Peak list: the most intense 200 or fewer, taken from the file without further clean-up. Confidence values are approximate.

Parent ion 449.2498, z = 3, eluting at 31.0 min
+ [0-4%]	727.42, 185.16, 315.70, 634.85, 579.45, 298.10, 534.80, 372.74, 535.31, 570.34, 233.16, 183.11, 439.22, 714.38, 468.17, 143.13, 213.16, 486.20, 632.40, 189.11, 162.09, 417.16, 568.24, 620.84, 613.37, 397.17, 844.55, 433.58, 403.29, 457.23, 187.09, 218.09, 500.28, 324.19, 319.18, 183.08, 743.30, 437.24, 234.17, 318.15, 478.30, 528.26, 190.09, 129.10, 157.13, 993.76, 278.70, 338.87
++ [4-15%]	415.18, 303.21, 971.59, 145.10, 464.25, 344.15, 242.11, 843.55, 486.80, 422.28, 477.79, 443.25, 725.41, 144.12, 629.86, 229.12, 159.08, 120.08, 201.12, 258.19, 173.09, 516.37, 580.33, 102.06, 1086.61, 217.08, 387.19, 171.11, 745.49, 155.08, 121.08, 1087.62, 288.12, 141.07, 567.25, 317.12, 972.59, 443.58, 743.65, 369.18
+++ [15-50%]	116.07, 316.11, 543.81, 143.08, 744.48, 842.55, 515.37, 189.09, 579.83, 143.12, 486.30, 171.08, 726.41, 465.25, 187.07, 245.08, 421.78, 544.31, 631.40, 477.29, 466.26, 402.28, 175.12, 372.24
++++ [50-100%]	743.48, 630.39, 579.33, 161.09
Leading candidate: STADEVLDLVKR (near certain, 99%)
Formula: C57H100N16O21
Matched intensity: 76%
Bonds covered: 10 of 11
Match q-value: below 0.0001
Protein match: L-glutamate gamma-semialdehyde dehydrogenase (Celly_0635, F0RB68)
Location: 338-349
Annotated peaks: 175.12 = y1, 303.21 = y2, 402.28 = y3, 515.37 = y4, 258.19 = y4++, 630.39 = y5, 315.70 = y5++, 743.48 = y6, 372.24 = y6++, 842.55 = y7, 421.78 = y7++, 971.59 = y8, 486.30 = y8++, 1086.61 = y9, 543.81 = y9++, 579.33 = y10++, 189.09 = b2, 613.37 = y5-NH3, 477.29 = y8-H2O++, 534.80 = y9-H2O++, 620.84 = y11-H2O++, 171.08 = b2-H2O, 242.11 = b3-H2O, 161.09 = a2, 443.25 = p-H2O+++, 145.10 = internal TA-CO, 155.08 = internal TA-H2O, 159.08 = internal AD-CO, 173.09 = internal TA, 185.16 = internal VL-CO, 187.07 = internal AD, 201.12 = internal EV-CO, 213.16 = internal VL, 217.08 = internal DE-CO, 229.12 = internal EV, 245.08 = internal DE, 288.12 = internal TAD, 298.10 = internal ADE-H2O, 316.11 = internal ADE, 344.15 = internal DEV, 415.18 = internal ADEV, 417.16 = internal TADE, 457.23 = internal DEVL, 102.06 = imm(E), 162.09 = a2 isotope, 190.09 = b2 isotope, 218.09 = internal DE-CO isotope, 317.12 = internal ADE isotope, 372.74 = y6++ isotope, 403.29 = y3 isotope, 422.28 = y7++ isotope, 443.58 = p-H2O+++ isotope, 477.79 = y8-H2O++ isotope, 478.30 = y8-H2O++ 2nd isotope, 486.80 = y8++ isotope, 516.37 = y4 isotope, 544.31 = y9++ isotope, 579.83 = y10++ isotope, 580.33 = y10++ 2nd isotope, 631.40 = y5 isotope, 632.40 = y5 2nd isotope, 744.48 = y6 isotope, 745.49 = y6 2nd isotope, 843.55 = y7 isotope, 844.55 = y7 2nd isotope, 972.59 = y8 isotope, 1087.62 = y9 isotope

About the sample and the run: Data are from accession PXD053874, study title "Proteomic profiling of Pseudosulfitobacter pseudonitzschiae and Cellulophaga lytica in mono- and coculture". Species listed for the study: Cellulophaga lytica and Pseudosulfitobacter pseudonitzschiae. The sample: material: cells from agar colonies; medium: RMAR agar (1.2% agar). Protein digestion was performed with trypsin. Note that the data were acquired on Orbitrap Exploris 480 with HCD fragmentation.